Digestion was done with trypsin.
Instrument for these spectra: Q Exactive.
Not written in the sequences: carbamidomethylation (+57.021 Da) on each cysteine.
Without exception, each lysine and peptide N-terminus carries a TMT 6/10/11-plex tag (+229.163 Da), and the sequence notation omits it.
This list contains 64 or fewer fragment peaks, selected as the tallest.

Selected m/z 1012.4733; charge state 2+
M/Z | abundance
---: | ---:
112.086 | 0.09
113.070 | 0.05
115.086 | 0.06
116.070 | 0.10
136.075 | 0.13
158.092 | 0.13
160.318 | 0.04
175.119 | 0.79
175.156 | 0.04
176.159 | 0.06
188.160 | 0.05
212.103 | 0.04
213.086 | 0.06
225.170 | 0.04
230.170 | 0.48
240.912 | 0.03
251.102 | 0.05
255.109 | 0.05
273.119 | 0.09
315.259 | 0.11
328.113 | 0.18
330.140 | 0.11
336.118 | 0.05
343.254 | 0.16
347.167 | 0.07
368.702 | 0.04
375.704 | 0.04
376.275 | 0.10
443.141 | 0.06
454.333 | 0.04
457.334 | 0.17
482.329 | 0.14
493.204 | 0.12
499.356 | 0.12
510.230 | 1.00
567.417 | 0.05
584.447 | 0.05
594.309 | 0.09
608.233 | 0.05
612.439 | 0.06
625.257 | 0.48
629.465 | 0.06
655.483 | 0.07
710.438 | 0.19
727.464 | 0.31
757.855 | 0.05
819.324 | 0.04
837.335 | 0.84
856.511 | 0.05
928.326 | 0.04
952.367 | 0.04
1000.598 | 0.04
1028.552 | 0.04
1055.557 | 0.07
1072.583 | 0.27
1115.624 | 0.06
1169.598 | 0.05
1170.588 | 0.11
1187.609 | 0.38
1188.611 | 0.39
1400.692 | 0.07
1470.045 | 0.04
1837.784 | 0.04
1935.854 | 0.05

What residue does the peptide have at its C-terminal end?
Arginine (R)

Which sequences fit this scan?
IRLDETDDPDDYGDR (prob. 0.99)

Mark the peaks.
112.09 → Imm-R-NH3
136.08 → Imm-Y
158.09 → y1-NH3
175.12 → y1
213.09 → int. DP
230.17 → tag ion
273.12 → y2-NH3
315.26 → a1
328.11 → int. DDP
330.14 → y3-NH3
336.12 → int. DYG
343.25 → b1
347.17 → y3
443.14 → int. DDPD
482.33 → b2-NH3
493.20 → y4-NH3
499.36 → b2
510.23 → y4
584.45 → a3
594.31 → b8(2+)
608.23 → y5-NH3
612.44 → b3
625.26 → y5
710.44 → b4-NH3
727.46 → b4
757.86 → b11(2+)
819.32 → y7-H2O
837.34 → y7
856.51 → b5
952.37 → y8
1055.56 → b7-NH3
1072.58 → b7
1169.60 → b8-H2O
1170.59 → b8-NH3
1187.61 → b8
1188.61 → b8+i